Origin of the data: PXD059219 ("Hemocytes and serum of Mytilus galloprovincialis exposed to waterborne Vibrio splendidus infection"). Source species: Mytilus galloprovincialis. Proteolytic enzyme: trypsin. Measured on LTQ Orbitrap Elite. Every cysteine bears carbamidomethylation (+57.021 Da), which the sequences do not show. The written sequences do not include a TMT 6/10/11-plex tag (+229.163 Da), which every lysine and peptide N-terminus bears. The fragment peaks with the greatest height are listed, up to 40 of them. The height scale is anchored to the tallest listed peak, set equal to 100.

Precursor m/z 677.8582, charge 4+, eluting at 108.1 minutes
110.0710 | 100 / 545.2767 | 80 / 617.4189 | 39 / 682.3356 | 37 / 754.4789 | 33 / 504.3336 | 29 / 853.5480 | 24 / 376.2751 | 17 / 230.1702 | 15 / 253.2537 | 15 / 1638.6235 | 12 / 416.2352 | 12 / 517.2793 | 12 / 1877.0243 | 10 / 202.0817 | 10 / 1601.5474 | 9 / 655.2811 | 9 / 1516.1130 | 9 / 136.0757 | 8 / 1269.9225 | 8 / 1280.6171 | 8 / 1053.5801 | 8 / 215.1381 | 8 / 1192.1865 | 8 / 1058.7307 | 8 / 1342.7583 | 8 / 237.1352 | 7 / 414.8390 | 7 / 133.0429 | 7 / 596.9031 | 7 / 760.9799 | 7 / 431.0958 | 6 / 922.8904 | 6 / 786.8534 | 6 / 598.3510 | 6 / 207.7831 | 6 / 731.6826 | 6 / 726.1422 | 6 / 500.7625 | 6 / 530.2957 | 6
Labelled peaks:
110.0710: H immonium
133.0429: C(cam) immonium
202.0817: int. SN
230.1702: intact tag
237.1352: int. VH
376.2751: y1
416.2352: b2
504.3336: y2
517.2793: a3
545.2767: b3
617.4189: y3
682.3356: b4
754.4789: y4
853.5480: y5
Peptide call: DAEHLELGCASNSEIVHLQK
Certainty: probable
Runners-up: none
Chemical formula: C110[13C]8H192N30[15N]2O38S | Share of listed intensity explained: 67% | Bonds covered: 8 of 19 | Residues whose order the peaks leave open: D1-A2, L5-I15